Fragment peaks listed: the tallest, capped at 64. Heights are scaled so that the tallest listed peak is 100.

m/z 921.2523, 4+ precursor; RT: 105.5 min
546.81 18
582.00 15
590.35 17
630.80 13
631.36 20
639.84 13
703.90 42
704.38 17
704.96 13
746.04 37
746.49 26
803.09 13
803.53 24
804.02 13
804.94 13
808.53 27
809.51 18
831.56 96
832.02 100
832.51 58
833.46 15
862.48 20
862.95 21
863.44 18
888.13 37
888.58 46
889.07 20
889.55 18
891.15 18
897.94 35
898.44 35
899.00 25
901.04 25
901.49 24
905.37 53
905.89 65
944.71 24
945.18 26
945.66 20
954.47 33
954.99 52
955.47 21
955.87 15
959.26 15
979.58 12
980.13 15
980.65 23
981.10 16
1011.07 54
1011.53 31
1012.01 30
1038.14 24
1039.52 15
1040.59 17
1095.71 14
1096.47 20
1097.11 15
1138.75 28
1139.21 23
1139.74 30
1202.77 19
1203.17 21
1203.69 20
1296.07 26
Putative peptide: (tmtpro)-ENFLHM(ox)SVQSDDALLGNPVNFTVILK(tmtpro)R 99%
Molecular formula: C152[13C]14H267N39[15N]4O48S | Calculated mass: 3680.9845 Da | Mass error: -1.2 ppm | Share of listed intensity explained: 34% | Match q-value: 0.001 | Measured neutral mass: 3680.980 Da | Residues whose order the peaks leave open: E1-L4, H5-M6, S7-V8, S10-D12, P18-R27
Matched peaks:
* 831.56 = y12++
* 1011.07 = b15++
* 703.90 = b9++
* 746.04 = y10++
* 888.13 = y13++
* 897.94 = b13++
* 954.47 = b14++
* 1138.75 = y18++
* 808.53 = b4+
* 1296.07 = y21++
* 944.71 = y14++
* 1096.47 = b17++
* 862.48 = b12++
* 1202.77 = y19++
* 546.81 = b6++
* 809.51 = b4+ isotope
* 590.35 = b7++ or y2-NH3+
* 1039.52 = b16++
* 980.13 = y15++
* 639.84 = b8++

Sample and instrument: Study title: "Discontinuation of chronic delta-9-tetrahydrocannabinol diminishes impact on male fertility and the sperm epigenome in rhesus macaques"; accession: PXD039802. Species: Macaca mulatta. Conditions of this sample: run type: fraction series; material: seminal fluid; mixed conditions: pre-THC, moderate THC, heavy THC and post-discontinuation samples plus pooled reference. Protein cleavage by trypsin. Instrument used: Orbitrap Fusion. Expect fragment mass errors of up to 0.5 m/z.